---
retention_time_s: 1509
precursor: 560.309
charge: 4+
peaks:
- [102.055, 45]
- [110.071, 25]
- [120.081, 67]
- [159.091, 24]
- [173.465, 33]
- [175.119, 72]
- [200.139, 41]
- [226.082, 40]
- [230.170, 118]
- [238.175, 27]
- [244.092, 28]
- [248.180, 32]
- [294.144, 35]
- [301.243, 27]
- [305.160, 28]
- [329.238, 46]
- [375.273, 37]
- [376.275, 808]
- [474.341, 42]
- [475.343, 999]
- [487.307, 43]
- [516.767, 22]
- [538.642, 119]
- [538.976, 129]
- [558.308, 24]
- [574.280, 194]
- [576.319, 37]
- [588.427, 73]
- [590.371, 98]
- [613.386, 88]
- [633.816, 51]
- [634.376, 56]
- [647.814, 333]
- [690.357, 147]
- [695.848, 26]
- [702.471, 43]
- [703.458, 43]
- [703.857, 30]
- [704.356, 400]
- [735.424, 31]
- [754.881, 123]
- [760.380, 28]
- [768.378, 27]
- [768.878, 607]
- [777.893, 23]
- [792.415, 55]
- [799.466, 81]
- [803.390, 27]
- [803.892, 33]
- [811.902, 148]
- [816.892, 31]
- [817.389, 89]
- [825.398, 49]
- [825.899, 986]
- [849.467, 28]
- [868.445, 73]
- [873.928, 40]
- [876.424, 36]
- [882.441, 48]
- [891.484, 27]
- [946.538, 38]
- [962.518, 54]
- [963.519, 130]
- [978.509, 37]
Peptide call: [TMT6plex]-GTTSANDRDFLENIVK[TMT6plex]
P(correct): 99%
Lower-ranked matches: none in contention
PTMs: a TMT 6/10/11-plex tag on the N-terminus and a TMT 6/10/11-plex tag on K16
Chemical formula: C91[13C]8H162N24[15N]2O32
Theoretical neutral mass: 2237.2058 Da
Share of listed intensity explained: 69%
Bond coverage: 10 of 15
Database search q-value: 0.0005
Protein match: Band 7 domain-containing protein (CTHT_0019930, G0S372)
Residues: 127-142
Protein's organism: Chaetomium thermophilum
Residues whose order the peaks leave open: G1-S4, A5-D7
Labelled peaks: 102.055: imm E, 120.081: imm F, 226.082: int EN-H2O, 230.170: tag ion, 238.175: y2^2, 244.092: int EN, 376.275: y1, 475.343: y2, 516.767: b8^2, 558.308: b4-H2O, 574.280: b9^2, 576.319: b4, 588.427: y3, 647.814: b10^2, 695.848: b11-NH3^2, 702.471: y4, 704.356: b11^2, 768.878: b12^2, 816.892: b13-H2O^2, 817.389: b13-NH3^2, 825.899: b13^2, 873.928: b14-NH3^2, 876.424: b7, 882.441: b14^2

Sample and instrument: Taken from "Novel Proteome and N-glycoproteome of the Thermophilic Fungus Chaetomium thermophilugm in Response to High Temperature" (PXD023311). Sample: Thermochaetoides thermophila. Peptides were produced with trypsin as the protease. Measured on Q Exactive Plus (HCD).